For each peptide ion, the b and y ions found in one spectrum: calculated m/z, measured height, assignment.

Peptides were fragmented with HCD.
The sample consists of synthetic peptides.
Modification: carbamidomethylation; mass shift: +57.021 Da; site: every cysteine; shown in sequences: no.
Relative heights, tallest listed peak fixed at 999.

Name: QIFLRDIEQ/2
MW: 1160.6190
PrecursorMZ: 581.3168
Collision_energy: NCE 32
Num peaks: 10
147.076 320 y1
242.150 90 b2
276.119 30 y2
508.282 50 b8(2+)
660.331 120 y5
773.430 290 b6
886.515 50 b7
920.484 999 y7
1015.557 110 b8
1033.568 70 y8

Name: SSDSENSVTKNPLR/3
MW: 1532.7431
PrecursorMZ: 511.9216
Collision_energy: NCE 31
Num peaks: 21
175.071 310 b2
175.119 110 y1
288.203 70 y2
290.098 40 b3
314.200 20 y5(2+)
364.724 30 y6(2+)
385.256 180 y3
414.259 10 y7(2+)
457.775 90 y8(2+)
499.299 190 y4
514.796 200 y9(2+)
579.317 160 y10(2+)
622.833 549 y11(2+)
627.394 90 y5
680.347 999 y12(2+)
723.863 290 y13(2+)
728.441 300 y6
827.510 90 y7
914.542 90 y8
1028.585 50 y9
1157.627 20 y10

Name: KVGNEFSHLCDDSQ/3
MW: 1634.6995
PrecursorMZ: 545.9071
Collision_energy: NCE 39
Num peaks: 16
147.076 999 y1
228.171 115 b2
234.108 147 y2
285.192 16 b3
338.177 147 b6(2+)
399.235 49 b4
450.222 328 b8(2+)
506.764 147 b9(2+)
528.278 131 b5
586.779 49 b10(2+)
644.293 213 b11(2+)
675.346 49 b6
701.806 147 b12(2+)
762.378 197 b7
899.437 197 b8
1012.521 82 b9